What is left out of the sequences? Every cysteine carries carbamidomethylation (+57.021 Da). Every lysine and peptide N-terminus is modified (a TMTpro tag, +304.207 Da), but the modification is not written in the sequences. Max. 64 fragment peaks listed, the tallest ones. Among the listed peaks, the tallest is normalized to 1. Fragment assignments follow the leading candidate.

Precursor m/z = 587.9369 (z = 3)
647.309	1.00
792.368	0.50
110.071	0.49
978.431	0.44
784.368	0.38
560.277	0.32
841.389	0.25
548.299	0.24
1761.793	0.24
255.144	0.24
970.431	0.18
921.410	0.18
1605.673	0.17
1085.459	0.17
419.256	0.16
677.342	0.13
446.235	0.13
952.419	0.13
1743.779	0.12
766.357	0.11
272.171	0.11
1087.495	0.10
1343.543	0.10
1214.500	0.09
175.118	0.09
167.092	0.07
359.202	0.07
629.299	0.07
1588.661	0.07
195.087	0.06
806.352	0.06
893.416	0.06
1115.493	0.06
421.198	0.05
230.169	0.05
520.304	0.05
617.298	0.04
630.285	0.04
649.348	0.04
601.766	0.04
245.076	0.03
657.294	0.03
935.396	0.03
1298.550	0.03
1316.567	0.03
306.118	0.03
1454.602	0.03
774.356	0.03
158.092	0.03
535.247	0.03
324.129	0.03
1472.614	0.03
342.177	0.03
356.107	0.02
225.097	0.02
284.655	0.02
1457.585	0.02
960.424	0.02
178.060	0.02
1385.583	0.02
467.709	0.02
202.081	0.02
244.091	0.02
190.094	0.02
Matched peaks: {"110.071": "imm. H", "158.092": "y1-NH3", "167.092": "GH-CO internal", "175.118": "y1", "195.087": "GH internal", "202.081": "SN internal", "225.097": "HS internal", "245.076": "ED internal", "255.144": "y2-NH3", "272.171": "y2", "306.118": "EGH-H2O internal", "324.129": "EGH internal", "342.177": "y3-NH3", "359.202": "y3", "419.256": "b1", "421.198": "y8++", "446.235": "y4", "520.304": "a2", "548.299": "b2", "560.277": "y5", "601.766": "b8++", "629.299": "y6-H2O", "630.285": "y6-NH3", "647.309": "y6", "649.348": "a3", "677.342": "b3", "766.357": "y7-H2O", "774.356": "b4-H2O", "784.368": "y7", "792.368": "b4", "841.389": "y8", "893.416": "a5", "921.410": "b5", "952.419": "y9-H2O", "960.424": "b6-H2O", "970.431": "y9", "978.431": "b6", "1085.459": "y10", "1087.495": "a7", "1115.493": "b7", "1214.500": "y11", "1298.550": "b9-H2O", "1316.567": "b9", "1343.543": "y12", "1385.583": "b10-H2O", "1472.614": "b11-H2O", "1761.793": "p"}
Best candidate: NEEDEGHSNSSPR
Confidence in the match: almost certain, 99%
Other possibilities: none
PTMs: only the fixed ones; Formula: C63[13C]7H109N21[15N]2O30; Theoretical neutral mass: 1760.7886 Da; Error: +0.1 ppm; Share of listed intensity explained: 89%; Measured neutral mass: 1760.789 Da; Order not fixed by the main ion series: none

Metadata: Sample source (organism): Mus musculus. Recorded for this sample: material: chondrocytes; extract: total protein (unenriched); fraction: 10. Digested with trypsin. The mass spectrometer was Orbitrap Fusion Lumos.